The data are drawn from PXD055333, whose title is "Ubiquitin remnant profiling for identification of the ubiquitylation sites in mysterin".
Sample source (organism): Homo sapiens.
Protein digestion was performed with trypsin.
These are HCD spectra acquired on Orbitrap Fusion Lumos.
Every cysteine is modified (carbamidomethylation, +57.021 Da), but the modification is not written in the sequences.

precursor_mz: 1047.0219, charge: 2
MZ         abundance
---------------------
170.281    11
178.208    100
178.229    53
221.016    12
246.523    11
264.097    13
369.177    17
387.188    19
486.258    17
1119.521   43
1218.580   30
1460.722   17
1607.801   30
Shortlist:
* DASLVFK[GG]VAETANEEEVK [90%]
Theoretical neutral mass: 2092.0324 Da
Share of listed intensity explained: 46%
Bond coverage: 5 of 17
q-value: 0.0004
Protein: ATP-binding cassette sub-family E member 1 (ABCE1, P61221)
Location: 326-343
Organism: Homo sapiens
Neutral mass: 2092.029 Da
Residues whose order the peaks leave open: D1-L4, F6-K7, A9-N13, E14-K18
Annotation:
369.177: b4-H2O
387.188: b4
486.258: b5
1119.521: y10
1218.580: y11
1460.722: b13
1607.801: y13